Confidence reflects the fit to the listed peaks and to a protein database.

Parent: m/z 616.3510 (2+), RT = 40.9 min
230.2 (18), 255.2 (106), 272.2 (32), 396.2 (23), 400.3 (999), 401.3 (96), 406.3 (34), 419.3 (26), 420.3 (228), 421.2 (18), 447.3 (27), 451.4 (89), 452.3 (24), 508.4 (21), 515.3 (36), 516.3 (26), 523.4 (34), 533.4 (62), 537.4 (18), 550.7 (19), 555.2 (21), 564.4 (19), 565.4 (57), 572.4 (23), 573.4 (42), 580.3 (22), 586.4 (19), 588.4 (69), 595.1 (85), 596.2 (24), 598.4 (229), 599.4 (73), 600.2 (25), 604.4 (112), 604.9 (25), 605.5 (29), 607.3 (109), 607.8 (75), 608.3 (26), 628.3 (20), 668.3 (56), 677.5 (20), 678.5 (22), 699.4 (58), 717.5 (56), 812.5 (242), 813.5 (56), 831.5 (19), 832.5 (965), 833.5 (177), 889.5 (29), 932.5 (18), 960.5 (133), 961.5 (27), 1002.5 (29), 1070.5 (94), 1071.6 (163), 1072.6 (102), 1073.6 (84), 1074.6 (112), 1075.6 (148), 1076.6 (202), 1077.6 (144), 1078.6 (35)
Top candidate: (+304.21)-DALLDGAPR
Probability correct: 40%
Close rivals: (+304.21)-DALDLGAPR (confidence 30%)
The peaks leave doubt about the order of one residue pair.
Measured neutral mass: 1230.687 Da
Fragment ions, taking the likeliest candidate: 272.2 is y2; 400.3 is y4; 515.3 is y5; 812.5 is y8; 420.3 is b1; 604.4 is b3; 717.5 is b4; 832.5 is b5; 889.5 is b6; 960.5 is b7; 255.2 is y2-NH3; 586.4 is b3-H2O; 699.4 is b4-H2O; 607.3 is precursor-H2O++; 401.3 is y4 isotope; 421.2 is b1 isotope; 813.5 is y8 isotope; 833.5 is b5 isotope; 961.5 is b7 isotope

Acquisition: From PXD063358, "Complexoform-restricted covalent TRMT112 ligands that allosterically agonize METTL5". Species sampled: Homo sapiens. Conditions of this sample: strain: Ramos; material: cells; extract: streptavidin enrichment of probe-labelled proteins (protein-directed ABPP); method: TMT multiplex, MS3, Orbitrap; multiplexed conditions: DMSO or competitors FWG-1A, FWG-1B, FWG-2A, FWG-2B (50 µM, 3 h) followed by alkyne probes FWG-3A, FWG-3B, FWG-4A, FWG-4B (10 µM, 1 h); fraction: 04. Proteolysis was carried out with trypsin. The fragmentation method was CID. Fragments were measured at unit resolution, so match them within 0.5 m/z.